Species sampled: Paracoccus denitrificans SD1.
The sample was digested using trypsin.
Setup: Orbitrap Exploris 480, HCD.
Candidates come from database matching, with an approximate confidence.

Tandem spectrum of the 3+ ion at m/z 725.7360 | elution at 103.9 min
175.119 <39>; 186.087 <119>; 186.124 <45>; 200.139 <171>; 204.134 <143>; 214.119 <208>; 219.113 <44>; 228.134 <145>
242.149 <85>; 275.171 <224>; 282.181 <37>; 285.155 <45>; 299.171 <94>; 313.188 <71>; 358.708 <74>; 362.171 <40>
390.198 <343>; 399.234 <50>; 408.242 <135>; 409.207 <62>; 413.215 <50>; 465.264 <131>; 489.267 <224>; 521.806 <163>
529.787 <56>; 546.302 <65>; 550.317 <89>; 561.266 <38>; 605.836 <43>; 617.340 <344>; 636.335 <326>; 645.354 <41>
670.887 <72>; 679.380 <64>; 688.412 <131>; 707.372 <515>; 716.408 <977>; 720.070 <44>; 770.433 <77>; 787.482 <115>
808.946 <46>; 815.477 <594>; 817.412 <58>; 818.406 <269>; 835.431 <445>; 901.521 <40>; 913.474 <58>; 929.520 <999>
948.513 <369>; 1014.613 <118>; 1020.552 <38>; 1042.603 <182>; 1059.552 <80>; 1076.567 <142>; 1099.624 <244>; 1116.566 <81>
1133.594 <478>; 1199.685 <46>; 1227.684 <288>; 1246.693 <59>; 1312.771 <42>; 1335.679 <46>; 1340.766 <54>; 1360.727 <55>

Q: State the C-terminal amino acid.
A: It is lysine (K).

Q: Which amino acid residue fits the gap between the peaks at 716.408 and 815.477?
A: The interval measures 99.069 and matches valine (V), residue mass 99.068.

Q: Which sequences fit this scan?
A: RLEFAVVNLGQLQAFVDAGK - 0.99

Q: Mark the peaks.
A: 204.134 y2; 275.171 y3; 390.198 y4; 489.267 y5; 636.335 y6; 707.372 y7; 835.431 y8; 948.513 y9; 1076.567 y10; 1133.594 y11; 1360.727 y13; 399.234 b3; 546.302 b4; 617.340 b5; 716.408 b6; 358.708 b6²⁺; 815.477 b7; 408.242 b7²⁺; 929.520 b8; 465.264 b8²⁺; 1042.603 b9; 521.806 b9²⁺; 1099.624 b10; 550.317 b10²⁺; 1227.684 b11; 1340.766 b12; 670.887 b12²⁺; 770.433 b14²⁺; 186.124 y2-H2O; 817.412 y8-H2O; 818.406 y8-NH3; 1059.552 y10-NH3; 529.787 y10-H2O²⁺; 1116.566 y11-NH3; 605.836 b11-NH3²⁺; 688.412 a6; 787.482 a7; 901.521 a8; 1014.613 a9; 1199.685 a11; 1312.771 a12; 186.087 internal-GQ; 200.139 internal-NL-CO; 214.119 internal-VN; 219.113 internal-FA; 228.134 internal-NL; 242.149 internal-QL; 285.155 internal-NLG; 299.171 internal-LGQ; 313.188 internal-VVN; 362.171 internal-FVD; 413.215 internal-NLGQ

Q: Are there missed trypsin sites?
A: 1, namely after R1.

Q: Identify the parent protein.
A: Large ribosomal subunit protein uL15 (rplO, A1B047), residues 70 to 89.

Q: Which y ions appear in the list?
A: y2, y3, y4, y5, y6, y7, y8, y9, y10, y11 and y13.

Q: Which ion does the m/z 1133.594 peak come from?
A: The peak at m/z 1133.594 comes from y11, that is, the last 11 residues (GQLQAFVDAGK), charge 1+.